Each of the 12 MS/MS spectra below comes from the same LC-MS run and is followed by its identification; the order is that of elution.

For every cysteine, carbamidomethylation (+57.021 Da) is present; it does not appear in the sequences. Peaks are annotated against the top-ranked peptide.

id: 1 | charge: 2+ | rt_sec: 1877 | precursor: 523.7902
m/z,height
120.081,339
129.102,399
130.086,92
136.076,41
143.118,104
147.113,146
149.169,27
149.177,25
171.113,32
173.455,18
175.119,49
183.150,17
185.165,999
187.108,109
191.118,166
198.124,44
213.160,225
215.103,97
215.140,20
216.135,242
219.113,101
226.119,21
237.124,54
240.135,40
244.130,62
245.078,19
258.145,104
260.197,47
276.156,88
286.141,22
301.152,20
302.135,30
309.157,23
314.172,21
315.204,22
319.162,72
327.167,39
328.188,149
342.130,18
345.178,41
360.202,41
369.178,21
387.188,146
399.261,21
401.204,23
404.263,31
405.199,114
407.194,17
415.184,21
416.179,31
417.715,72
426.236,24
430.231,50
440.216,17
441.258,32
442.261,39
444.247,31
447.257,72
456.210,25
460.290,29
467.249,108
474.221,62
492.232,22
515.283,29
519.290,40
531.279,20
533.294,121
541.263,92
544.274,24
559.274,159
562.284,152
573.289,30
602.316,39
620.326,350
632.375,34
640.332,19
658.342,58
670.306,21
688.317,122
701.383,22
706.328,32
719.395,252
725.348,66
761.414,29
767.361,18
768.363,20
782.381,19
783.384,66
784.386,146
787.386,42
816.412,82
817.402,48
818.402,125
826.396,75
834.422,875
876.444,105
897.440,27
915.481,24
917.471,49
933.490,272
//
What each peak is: 147.113 (y1) | 276.156 (y2) | 405.199 (y3) | 533.294 (y4) | 620.326 (y5) | 719.395 (y6) | 360.202 (y6++) | 834.422 (y7) | 417.715 (y7++) | 933.490 (y8) | 467.249 (y8++) | 213.160 (b2) | 328.188 (b3) | 129.102 (y1-H2O) | 130.086 (y1-NH3) | 258.145 (y2-H2O) | 387.188 (y3-H2O) | 602.316 (y5-H2O) | 701.383 (y6-H2O) | 816.412 (y7-H2O) | 817.402 (y7-NH3) | 915.481 (y8-H2O) | 185.165 (a2) | 515.283 (prec-NH3++) | 187.108 (internal-VS) | 198.124 (internal-SK-H2O) | 215.103 (internal-VD) | 216.135 (internal-SK) | 302.135 (internal-DVS) | 314.172 (internal-VDV) | 315.204 (internal-VSK) | 327.167 (internal-SKE-H2O) | 345.178 (internal-SKE) | 401.204 (internal-VDVS) | 430.231 (internal-DVSK) | 444.247 (internal-VSKE) | 474.221 (internal-SKEE)
Peptide matches:
- IVDVSKEEK | 0.99
PTMs: none; Theoretical neutral mass: 1045.5655 Da; Precursor mass error: +0.3 ppm; Matched intensity: 63%; Precursor neutral mass: 1045.566 Da

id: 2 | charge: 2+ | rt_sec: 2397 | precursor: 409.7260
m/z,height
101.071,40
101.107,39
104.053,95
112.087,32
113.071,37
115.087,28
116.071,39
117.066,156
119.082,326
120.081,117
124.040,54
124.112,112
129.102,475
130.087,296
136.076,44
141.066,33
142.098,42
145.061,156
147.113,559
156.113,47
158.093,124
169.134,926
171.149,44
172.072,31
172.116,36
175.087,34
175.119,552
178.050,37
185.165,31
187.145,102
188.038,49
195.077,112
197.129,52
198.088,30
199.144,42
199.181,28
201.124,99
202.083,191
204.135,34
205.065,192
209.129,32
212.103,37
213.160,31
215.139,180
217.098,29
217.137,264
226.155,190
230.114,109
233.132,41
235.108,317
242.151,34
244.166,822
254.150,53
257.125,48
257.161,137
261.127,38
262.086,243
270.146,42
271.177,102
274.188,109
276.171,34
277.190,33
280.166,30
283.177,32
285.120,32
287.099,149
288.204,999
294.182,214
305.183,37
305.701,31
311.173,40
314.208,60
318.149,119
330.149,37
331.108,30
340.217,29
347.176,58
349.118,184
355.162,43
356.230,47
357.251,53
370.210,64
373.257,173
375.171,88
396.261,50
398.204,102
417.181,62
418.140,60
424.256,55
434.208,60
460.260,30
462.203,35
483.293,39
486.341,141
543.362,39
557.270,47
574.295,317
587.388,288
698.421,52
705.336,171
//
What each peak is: 147.113 (y1) | 244.166 (y2) | 357.251 (y3) | 145.061 (b2) | 202.083 (b3) | 349.118 (b4) | 462.203 (b5) | 129.102 (y1-H2O) | 130.087 (y1-NH3) | 226.155 (y2-H2O) | 285.120 (b4-CH4SO) | 331.108 (b4-H2O) | 398.204 (b5-CH4SO) | 117.066 (a2) | 434.208 (a5) | 262.086 (internal-GGM[Oxidation]) | 318.149 (internal-GM[Oxidation]L) | 375.171 (internal-GGM[Oxidation]L) | 101.107 (immonium K) | 104.053 (immonium M)
Peptide matches:
- SGGM[Oxidation]LIPK | 0.99
PTMs: oxidation on M4; Theoretical neutral mass: 817.4368 Da; Precursor mass error: +0.8 ppm; Matched intensity: 31%; Precursor neutral mass: 817.437 Da

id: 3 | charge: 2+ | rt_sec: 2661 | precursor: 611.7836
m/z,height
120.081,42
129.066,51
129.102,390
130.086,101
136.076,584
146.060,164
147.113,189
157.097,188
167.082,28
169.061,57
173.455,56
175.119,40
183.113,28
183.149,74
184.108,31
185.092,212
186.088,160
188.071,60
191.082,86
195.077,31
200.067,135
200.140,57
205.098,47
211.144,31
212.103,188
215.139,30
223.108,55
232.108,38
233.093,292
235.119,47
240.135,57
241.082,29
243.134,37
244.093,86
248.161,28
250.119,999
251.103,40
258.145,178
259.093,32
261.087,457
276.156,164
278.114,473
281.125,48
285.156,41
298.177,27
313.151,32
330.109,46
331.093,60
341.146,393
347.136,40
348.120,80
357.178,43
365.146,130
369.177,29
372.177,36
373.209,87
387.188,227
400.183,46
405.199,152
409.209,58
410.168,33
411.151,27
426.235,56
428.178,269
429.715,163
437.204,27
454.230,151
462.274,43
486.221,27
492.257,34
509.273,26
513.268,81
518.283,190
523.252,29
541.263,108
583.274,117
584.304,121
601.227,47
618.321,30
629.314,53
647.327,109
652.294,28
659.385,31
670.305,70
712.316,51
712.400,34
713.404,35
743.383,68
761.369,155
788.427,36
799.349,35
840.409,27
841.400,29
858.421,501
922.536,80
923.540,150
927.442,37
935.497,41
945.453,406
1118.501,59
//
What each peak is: 147.113 (y1) | 276.156 (y2) | 405.199 (y3) | 518.283 (y4) | 647.327 (y5) | 761.369 (y6) | 858.421 (y7) | 429.715 (y7++) | 945.453 (y8) | 278.114 (b2) | 365.146 (b3) | 129.102 (y1-H2O) | 130.086 (y1-NH3) | 258.145 (y2-H2O) | 387.188 (y3-H2O) | 629.314 (y5-H2O) | 840.409 (y7-H2O) | 841.400 (y7-NH3) | 927.442 (y8-H2O) | 261.087 (b2-NH3) | 347.136 (b3-H2O) | 348.120 (b3-NH3) | 250.119 (a2) | 184.108 (internal-PN-CO) | 212.103 (internal-PN) | 215.139 (internal-EI-CO) | 223.108 (internal-YS-CO) | 233.093 (internal-YS-H2O) | 241.082 (internal-EE-H2O) | 243.134 (internal-EI) | 244.093 (internal-NE) | 251.103 (internal-YS) | 259.093 (internal-EE) | 341.146 (internal-PNE) | 357.178 (internal-NEI) | 372.177 (internal-EIE) | 428.178 (internal-SPNE) | 454.230 (internal-PNEI) | 486.221 (internal-NEIE) | 583.274 (internal-PNEIE) | 712.316 (internal-PNEIEE) | 136.076 (immonium Y)
Peptide matches:
- NYSPNEIEEK | 0.99
PTMs: none; Theoretical neutral mass: 1221.5513 Da; Precursor mass error: +1.1 ppm; Matched intensity: 69%; Precursor neutral mass: 1221.553 Da
Probably mixed in: SPIPIKPNPEK [z=2] - 185.092 (b2) | 298.177 (b3) | 373.209 (y3) | 584.304 (y5) | 712.400 (y6) | 922.536 (y8)

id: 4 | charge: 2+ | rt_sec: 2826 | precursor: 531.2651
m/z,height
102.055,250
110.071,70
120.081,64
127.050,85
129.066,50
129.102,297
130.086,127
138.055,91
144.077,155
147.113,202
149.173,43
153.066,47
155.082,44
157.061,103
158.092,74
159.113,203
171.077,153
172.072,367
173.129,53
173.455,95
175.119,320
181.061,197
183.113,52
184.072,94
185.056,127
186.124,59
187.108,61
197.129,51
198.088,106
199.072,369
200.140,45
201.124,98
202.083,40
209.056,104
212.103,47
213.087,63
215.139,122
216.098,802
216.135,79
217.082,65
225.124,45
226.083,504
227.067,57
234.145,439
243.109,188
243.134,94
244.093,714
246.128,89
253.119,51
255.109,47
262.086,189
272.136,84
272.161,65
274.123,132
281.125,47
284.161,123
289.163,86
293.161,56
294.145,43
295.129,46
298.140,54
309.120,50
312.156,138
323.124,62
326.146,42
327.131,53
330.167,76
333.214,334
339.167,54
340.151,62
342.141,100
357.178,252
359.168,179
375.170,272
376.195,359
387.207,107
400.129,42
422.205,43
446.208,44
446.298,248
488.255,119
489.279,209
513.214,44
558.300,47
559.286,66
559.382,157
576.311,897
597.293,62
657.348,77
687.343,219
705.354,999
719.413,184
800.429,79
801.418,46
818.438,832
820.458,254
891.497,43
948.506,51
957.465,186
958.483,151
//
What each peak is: 175.119 (y1) | 289.163 (y2) | 376.195 (y3) | 489.279 (y4) | 576.311 (y5) | 705.354 (y6) | 818.438 (y7) | 244.093 (b2) | 357.178 (b3) | 158.092 (y1-NH3) | 272.136 (y2-NH3) | 359.168 (y3-NH3) | 558.300 (y5-H2O) | 559.286 (y5-NH3) | 687.343 (y6-H2O) | 800.429 (y7-H2O) | 801.418 (y7-NH3) | 226.083 (b2-H2O) | 227.067 (b2-NH3) | 339.167 (b3-H2O) | 340.151 (b3-NH3) | 216.098 (a2) | 173.129 (internal-SI-CO) | 183.113 (internal-SI-H2O) | 184.072 (internal-SN-H2O) | 199.072 (internal-ES-H2O) | 201.124 (internal-SI) | 202.083 (internal-SN) | 215.139 (internal-EL-CO) | 217.082 (internal-ES) | 225.124 (internal-EL-H2O) | 243.134 (internal-EL) | 312.156 (internal-LES-H2O) | 330.167 (internal-LES) | 102.055 (immonium E)
Peptide matches:
- NELESISNR | 0.99
PTMs: none; Theoretical neutral mass: 1060.5149 Da; Precursor mass error: +0.7 ppm; Matched intensity: 53%; Precursor neutral mass: 1060.516 Da
Probably mixed in: NGATCIIVSK [z=2] - 147.113 (y1) | 172.072 (b2) | 234.145 (y2) | 243.109 (b3) | 333.214 (y3) | 446.298 (y4) | 559.382 (y5) | 719.413 (y6) | 820.458 (y7) | 891.497 (y8)

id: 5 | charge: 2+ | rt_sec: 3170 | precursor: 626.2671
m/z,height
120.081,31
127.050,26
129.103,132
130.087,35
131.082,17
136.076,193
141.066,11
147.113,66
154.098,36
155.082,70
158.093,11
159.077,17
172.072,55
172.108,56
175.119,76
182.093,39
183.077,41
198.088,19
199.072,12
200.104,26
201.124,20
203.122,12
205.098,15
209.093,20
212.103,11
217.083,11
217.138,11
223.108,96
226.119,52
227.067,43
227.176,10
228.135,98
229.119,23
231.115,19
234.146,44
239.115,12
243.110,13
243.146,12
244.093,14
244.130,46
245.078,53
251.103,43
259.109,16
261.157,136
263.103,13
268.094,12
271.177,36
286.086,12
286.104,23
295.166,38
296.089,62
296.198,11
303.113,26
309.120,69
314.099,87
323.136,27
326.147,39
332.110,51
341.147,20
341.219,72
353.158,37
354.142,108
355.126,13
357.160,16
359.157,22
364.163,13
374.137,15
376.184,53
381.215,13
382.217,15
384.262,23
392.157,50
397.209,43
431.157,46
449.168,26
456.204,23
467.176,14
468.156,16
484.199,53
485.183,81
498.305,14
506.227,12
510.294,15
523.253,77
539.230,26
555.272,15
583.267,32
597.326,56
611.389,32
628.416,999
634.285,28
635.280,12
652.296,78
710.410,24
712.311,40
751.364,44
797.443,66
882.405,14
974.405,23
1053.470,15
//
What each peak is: 147.113 (y1) | 261.157 (y2) | 376.184 (y3) | 523.253 (y4) | 652.296 (y5) | 751.364 (y6) | 183.077 (b2) | 354.142 (b4) | 129.103 (y1-H2O) | 130.087 (y1-NH3) | 243.146 (y2-H2O) | 244.130 (y2-NH3) | 359.157 (y3-NH3) | 506.227 (y4-NH3) | 634.285 (y5-H2O) | 155.082 (a2) | 212.103 (a3) | 326.147 (a4) | 120.081 (immonium F)
Peptide matches:
- [Gln->pyro-Glu]-QAGNM[Oxidation]VEFDNK | 0.99
PTMs: cyclisation to pyroglutamate on the N-terminus and oxidation on M5; Theoretical neutral mass: 1250.5238 Da; Precursor mass error: -3.3 ppm; Matched intensity: 22%; Precursor neutral mass: 1250.520 Da

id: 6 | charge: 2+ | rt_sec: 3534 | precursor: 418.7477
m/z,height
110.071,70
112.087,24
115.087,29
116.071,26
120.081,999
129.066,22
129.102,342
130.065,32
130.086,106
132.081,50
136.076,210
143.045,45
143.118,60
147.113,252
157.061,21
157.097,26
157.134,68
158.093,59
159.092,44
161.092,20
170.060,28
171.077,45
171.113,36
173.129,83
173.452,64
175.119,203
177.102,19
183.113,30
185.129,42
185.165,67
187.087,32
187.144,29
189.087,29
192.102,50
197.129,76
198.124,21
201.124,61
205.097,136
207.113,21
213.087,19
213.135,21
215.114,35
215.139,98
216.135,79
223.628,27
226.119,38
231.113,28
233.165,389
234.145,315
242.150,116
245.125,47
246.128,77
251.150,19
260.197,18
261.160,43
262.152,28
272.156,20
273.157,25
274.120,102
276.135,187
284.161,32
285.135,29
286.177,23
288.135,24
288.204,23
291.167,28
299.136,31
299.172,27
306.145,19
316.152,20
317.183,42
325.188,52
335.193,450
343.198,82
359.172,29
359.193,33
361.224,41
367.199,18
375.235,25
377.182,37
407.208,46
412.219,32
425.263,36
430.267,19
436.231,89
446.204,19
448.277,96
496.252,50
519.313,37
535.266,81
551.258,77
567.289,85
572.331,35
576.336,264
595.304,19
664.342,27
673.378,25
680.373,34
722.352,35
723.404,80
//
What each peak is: 147.113 (y1) | 234.145 (y2) | 335.193 (y3) | 448.277 (y4) | 519.313 (y5) | 576.336 (y6) | 723.404 (y7) | 261.160 (b2) | 129.102 (y1-H2O) | 130.086 (y1-NH3) | 216.135 (y2-H2O) | 317.183 (y3-H2O) | 430.267 (y4-H2O) | 233.165 (a2) | 129.066 (internal-GA) | 157.134 (internal-AI-CO) | 161.092 (internal-TS-CO) | 171.077 (internal-TS-H2O) | 177.102 (internal-FG-CO) | 185.129 (internal-AI) | 187.144 (internal-IT-CO) | 189.087 (internal-TS) | 197.129 (internal-IT-H2O) | 205.097 (internal-FG) | 215.139 (internal-IT) | 242.150 (internal-GAI) | 276.135 (internal-FGA) | 286.177 (internal-AIT) | 343.198 (internal-GAIT) | 120.081 (immonium F)
Peptide matches:
- LFGAITSK | 0.99
PTMs: none; Theoretical neutral mass: 835.4804 Da; Precursor mass error: +0.6 ppm; Matched intensity: 60%; Precursor neutral mass: 835.481 Da

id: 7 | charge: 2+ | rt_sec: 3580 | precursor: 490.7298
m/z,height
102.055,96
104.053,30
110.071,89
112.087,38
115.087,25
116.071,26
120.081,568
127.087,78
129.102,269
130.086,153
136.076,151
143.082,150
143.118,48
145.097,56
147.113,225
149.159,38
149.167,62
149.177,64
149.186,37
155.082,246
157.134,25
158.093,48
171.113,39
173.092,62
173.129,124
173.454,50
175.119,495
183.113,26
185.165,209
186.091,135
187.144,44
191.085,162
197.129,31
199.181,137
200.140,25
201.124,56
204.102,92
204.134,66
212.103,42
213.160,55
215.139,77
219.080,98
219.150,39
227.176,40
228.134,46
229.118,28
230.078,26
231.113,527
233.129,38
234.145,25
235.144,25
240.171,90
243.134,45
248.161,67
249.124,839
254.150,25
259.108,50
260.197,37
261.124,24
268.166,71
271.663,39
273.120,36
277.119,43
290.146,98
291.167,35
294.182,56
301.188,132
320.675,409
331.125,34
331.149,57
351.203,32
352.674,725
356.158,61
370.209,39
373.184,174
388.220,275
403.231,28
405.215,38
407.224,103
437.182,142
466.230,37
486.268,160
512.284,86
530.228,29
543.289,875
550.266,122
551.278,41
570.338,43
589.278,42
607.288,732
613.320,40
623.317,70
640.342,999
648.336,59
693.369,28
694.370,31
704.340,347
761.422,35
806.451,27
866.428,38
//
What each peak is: 175.119 (y1) | 290.146 (y2) | 437.182 (y3) | 550.266 (y4) | 607.288 (y5) | 704.340 (y6) | 352.674 (y6++) | 277.119 (b2) | 158.093 (y1-NH3) | 273.120 (y2-NH3) | 373.184 (y3-CH4SO) | 486.268 (y4-CH4SO) | 543.289 (y5-CH4SO) | 589.278 (y5-H2O) | 640.342 (y6-CH4SO) | 320.675 (y6-CH4SO++) | 259.108 (b2-H2O) | 356.158 (b3-H2O) | 102.055 (a1) | 249.124 (a2) | 268.166 (internal-PGI) | 530.228 (internal-PGIM[Oxidation]D) | 104.053 (immonium M) | 112.087 (immonium R-NH3) | 120.081 (immonium F)
Peptide matches:
- EFPGIM[Oxidation]DR | 0.99
PTMs: oxidation on M6; Theoretical neutral mass: 979.4433 Da; Precursor mass error: +1.8 ppm; Matched intensity: 56%; Precursor neutral mass: 979.445 Da

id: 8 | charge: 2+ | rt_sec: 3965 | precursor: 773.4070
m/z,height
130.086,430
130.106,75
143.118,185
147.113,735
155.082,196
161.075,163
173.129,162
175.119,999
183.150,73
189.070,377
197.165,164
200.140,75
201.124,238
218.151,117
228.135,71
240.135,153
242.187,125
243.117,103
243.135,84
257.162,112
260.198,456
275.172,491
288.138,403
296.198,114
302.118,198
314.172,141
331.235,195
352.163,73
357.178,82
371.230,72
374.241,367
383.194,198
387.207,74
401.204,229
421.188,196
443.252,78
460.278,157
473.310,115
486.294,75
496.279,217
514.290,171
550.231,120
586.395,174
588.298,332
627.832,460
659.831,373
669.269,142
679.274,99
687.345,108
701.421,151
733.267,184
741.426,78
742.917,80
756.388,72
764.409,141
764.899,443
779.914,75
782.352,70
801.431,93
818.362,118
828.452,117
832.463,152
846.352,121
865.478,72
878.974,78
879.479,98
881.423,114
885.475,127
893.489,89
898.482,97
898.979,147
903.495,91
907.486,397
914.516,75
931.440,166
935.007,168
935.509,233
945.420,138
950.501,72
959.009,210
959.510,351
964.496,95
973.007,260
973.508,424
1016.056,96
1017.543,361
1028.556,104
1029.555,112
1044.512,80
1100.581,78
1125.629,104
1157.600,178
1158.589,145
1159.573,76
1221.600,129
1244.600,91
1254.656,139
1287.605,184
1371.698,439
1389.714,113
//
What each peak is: 147.113 (y1) | 218.151 (y2) | 275.172 (y3) | 374.241 (y4) | 473.310 (y5) | 586.395 (y6) | 701.421 (y7) | 832.463 (y8) | 903.495 (y9) | 1017.543 (y11) | 1221.600 (y13) | 659.831 (y14++) | 130.086 (y1-NH3) | 200.140 (y2-H2O) | 201.124 (y2-NH3) | 257.162 (y3-H2O) | 443.252 (y9-H2O++) | 1100.581 (y12-CH4SO) | 1157.600 (y13-CH4SO) | 1254.656 (y14-CH4SO) | 627.832 (y14-CH4SO++) | 764.409 (prec-H2O++) | 764.899 (prec-NH3++) | 228.135 (internal-VGA) | 302.118 (internal-PGM[Oxidation])
Peptide matches:
- KVPGM[Oxidation]GGAMDLVVGAK | 0.99
PTMs: oxidation on M5; Theoretical neutral mass: 1544.8055 Da; Precursor mass error: -3.9 ppm; Matched intensity: 32%; Precursor neutral mass: 1544.799 Da

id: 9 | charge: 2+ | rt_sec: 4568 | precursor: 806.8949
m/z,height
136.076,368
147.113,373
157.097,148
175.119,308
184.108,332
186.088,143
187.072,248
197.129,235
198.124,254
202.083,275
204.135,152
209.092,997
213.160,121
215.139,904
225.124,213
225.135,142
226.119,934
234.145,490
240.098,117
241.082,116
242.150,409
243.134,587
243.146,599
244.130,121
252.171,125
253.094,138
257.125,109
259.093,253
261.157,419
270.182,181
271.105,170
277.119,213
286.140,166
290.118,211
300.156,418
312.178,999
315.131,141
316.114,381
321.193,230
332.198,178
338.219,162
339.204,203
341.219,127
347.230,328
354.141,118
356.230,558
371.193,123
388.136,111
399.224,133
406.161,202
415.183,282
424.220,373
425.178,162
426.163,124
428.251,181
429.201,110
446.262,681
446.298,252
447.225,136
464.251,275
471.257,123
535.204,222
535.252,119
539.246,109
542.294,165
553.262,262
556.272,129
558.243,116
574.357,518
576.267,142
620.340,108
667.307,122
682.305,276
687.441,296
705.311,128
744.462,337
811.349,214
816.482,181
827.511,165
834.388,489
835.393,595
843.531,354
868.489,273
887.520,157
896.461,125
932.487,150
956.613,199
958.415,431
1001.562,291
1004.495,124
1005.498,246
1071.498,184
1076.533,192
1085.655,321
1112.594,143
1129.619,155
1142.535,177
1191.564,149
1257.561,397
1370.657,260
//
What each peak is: 147.113 (y1) | 261.157 (y2) | 424.220 (y3) | 553.262 (y4) | 682.305 (y5) | 811.349 (y6) | 958.415 (y7) | 1071.498 (y8) | 1142.535 (y9) | 1257.561 (y10) | 1370.657 (y11) | 243.146 (b2) | 356.230 (b3) | 471.257 (b4) | 542.294 (b5) | 244.130 (y2-NH3) | 535.252 (y4-H2O) | 225.135 (b2-H2O) | 226.119 (b2-NH3) | 338.219 (b3-H2O) | 339.204 (b3-NH3) | 300.156 (internal-IDA) | 332.198 (internal-AIF) | 388.136 (internal-EEE) | 406.161 (internal-FEE) | 428.251 (internal-KIDA) | 447.225 (internal-DAIF) | 535.204 (internal-FEEE) | 136.076 (immonium Y)
Peptide matches:
- NKIDAIFEEEYNK | 0.99
PTMs: none; Theoretical neutral mass: 1611.7781 Da; Precursor mass error: -1.7 ppm; Matched intensity: 31%; Precursor neutral mass: 1611.775 Da
Probably mixed in: EILQQNAELQVISK [z=2] - 234.145 (y2) | 243.134 (b2) | 347.230 (y3) | 446.298 (y4) | 574.357 (y5) | 687.441 (y6) | 816.482 (y7) | 887.520 (y8) | 1001.562 (y9) | 1129.619 (y10)

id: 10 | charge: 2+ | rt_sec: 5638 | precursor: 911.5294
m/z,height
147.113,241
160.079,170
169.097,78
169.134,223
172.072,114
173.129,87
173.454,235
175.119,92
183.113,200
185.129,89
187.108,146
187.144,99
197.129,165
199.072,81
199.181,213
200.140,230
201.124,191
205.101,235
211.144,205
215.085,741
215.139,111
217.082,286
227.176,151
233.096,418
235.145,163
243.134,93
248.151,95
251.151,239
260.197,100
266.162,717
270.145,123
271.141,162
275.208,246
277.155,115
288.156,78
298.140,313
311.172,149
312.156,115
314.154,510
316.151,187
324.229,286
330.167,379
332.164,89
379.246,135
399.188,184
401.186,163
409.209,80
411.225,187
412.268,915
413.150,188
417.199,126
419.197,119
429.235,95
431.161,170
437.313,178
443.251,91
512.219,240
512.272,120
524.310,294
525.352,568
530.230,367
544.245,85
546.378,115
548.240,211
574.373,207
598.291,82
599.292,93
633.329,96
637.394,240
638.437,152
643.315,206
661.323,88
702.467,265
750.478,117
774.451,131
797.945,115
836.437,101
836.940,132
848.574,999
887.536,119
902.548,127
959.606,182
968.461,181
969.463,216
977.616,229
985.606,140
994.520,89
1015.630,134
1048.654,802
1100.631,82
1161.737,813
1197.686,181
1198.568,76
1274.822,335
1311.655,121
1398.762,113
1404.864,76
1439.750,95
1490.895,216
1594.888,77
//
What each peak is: 147.113 (y1) | 275.208 (y2) | 412.268 (y3) | 525.352 (y4) | 638.437 (y5) | 848.574 (y7) | 977.616 (y8) | 1048.654 (y9) | 1161.737 (y10) | 1274.822 (y11) | 1490.895 (y13) | 233.096 (b2) | 332.164 (b3) | 419.197 (b4) | 548.240 (b5) | 661.323 (b6) | 959.606 (y8-H2O) | 215.085 (b2-H2O) | 314.154 (b3-H2O) | 401.186 (b4-H2O) | 530.230 (b5-H2O) | 643.315 (b6-H2O) | 205.101 (a2) | 633.329 (a6) | 169.097 (internal-VS-H2O) | 173.129 (internal-TV-CO) | 183.113 (internal-TV-H2O) | 185.129 (internal-IA) | 187.108 (internal-VS) | 199.072 (internal-SE-H2O) | 199.181 (internal-II-CO) | 201.124 (internal-TV) | 211.144 (internal-PL) | 215.139 (internal-EI-CO) | 217.082 (internal-SE) | 227.176 (internal-II) | 243.134 (internal-EI) | 251.151 (internal-IH) | 266.162 (internal-HK) | 270.145 (internal-TVS-H2O) | 288.156 (internal-TVS) | 298.140 (internal-AEP) | 312.156 (internal-SEI-H2O) | 316.151 (internal-VSE) | 324.229 (internal-PLI) | 330.167 (internal-SEI) | 379.246 (internal-IHK) | 411.225 (internal-IAEP) | 417.199 (internal-TVSE) | 429.235 (internal-VSEI) | 437.313 (internal-PLII) | 443.251 (internal-SEII) | 574.373 (internal-PLIIH) | 702.467 (internal-PLIIHK)
Peptide matches:
- MTVSEIIAEPLIIHKK | 0.99
PTMs: none; Theoretical neutral mass: 1821.0434 Da; Precursor mass error: +0.5 ppm; Matched intensity: 69%; Precursor neutral mass: 1821.044 Da

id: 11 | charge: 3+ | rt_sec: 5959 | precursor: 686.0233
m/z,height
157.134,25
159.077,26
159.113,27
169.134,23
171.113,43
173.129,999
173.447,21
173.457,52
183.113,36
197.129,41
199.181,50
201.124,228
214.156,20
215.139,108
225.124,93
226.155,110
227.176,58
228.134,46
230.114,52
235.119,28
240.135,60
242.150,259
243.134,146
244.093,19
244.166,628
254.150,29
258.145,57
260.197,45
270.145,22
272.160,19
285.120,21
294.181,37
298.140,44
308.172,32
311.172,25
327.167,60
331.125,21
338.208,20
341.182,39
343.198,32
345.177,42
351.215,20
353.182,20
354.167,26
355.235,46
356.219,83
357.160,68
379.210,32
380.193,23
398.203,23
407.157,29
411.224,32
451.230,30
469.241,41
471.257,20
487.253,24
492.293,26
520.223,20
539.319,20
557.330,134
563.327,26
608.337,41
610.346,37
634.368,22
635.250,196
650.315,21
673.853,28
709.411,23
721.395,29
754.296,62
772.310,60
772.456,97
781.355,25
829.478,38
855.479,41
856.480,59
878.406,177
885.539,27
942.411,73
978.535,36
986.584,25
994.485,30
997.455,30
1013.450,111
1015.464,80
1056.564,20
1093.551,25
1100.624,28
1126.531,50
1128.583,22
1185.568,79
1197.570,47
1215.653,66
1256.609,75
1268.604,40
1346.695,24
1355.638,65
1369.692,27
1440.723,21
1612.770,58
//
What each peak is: 244.166 (y2) | 650.315 (y5) | 781.355 (y6) | 878.406 (y7) | 1015.464 (y8) | 1185.568 (y10) | 1256.609 (y11) | 1369.692 (y12) | 1440.723 (y13) | 201.124 (b2) | 258.145 (b3) | 345.177 (b4) | 226.155 (y2-H2O) | 341.182 (y3-H2O) | 997.455 (y8-H2O) | 183.113 (b2-H2O) | 240.135 (b3-H2O) | 327.167 (b4-H2O) | 173.129 (a2) | 159.077 (internal-SA) | 171.113 (internal-GL) | 230.114 (internal-SAA) | 235.119 (internal-HP) | 242.150 (internal-LAG) | 254.150 (internal-LSA-H2O) | 272.160 (internal-LSA) | 308.172 (internal-GLH) | 343.198 (internal-LSAA) | 355.235 (internal-LAGL) | 357.160 (internal-PMQ) | 379.210 (internal-AGLH) | 407.157 (internal-QYD) | 520.223 (internal-PMQY) | 635.250 (internal-PMQYD)
Peptide matches:
- TVGSLSAALAGLHPMQYDPK | 0.95
PTMs: none; Theoretical neutral mass: 2055.0459 Da; Precursor mass error: +1.0 ppm; Matched intensity: 57%; Precursor neutral mass: 2055.048 Da

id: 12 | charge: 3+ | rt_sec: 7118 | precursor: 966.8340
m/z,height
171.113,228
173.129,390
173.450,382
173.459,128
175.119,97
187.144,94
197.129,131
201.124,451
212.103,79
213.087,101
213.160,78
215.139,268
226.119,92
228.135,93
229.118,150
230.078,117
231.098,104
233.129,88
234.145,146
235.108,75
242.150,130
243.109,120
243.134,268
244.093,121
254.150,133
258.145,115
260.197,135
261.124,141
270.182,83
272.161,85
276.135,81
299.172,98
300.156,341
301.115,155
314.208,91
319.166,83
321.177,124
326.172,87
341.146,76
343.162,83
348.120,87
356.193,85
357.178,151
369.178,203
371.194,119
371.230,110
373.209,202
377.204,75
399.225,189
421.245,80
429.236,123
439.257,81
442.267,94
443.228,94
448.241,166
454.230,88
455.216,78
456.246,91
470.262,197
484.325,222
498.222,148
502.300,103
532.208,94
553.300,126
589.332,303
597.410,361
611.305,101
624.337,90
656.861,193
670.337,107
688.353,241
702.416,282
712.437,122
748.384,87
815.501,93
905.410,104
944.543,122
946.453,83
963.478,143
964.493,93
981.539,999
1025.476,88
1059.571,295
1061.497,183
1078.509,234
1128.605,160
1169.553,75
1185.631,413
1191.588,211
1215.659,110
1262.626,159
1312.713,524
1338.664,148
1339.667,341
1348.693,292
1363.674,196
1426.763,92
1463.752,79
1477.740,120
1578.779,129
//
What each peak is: 260.197 (y2) | 502.300 (y4) | 589.332 (y5) | 702.416 (y6) | 815.501 (y7) | 944.543 (y8) | 1059.571 (y9) | 1215.659 (y11) | 1312.713 (y12) | 656.861 (y12++) | 1426.763 (y13) | 171.113 (b2) | 300.156 (b3) | 1061.497 (b11) | 371.230 (y3-NH3) | 272.161 (a3)
Peptide matches:
- VAETSSGMLNAIGLQNPGVDEIISNQLK | 0.90
PTMs: none; Theoretical neutral mass: 2897.4804 Da; Precursor mass error: -0.1 ppm; Matched intensity: 20%; Precursor neutral mass: 2897.480 Da
Probably mixed in: ELLTEYGFPGDDIPVIR [z=2] - 175.119 (y1) | 243.134 (b2) | 484.325 (y4) | 597.410 (y5) | 712.437 (y6) | 981.539 (y9) | 1128.605 (y10) | 1185.631 (y11) | 1348.693 (y12) | 1477.740 (y13) | 1578.779 (y14)

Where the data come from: Derived from Fusobacterium nucleatum subsp. nucleatum ATCC 23726. Experimental condition: strain: ATCC 23726; material: cells; genome: NZ_CP028109.1. The proteins were cleaved with trypsin. Precursors were fragmented using HCD; instrument: Orbitrap Fusion.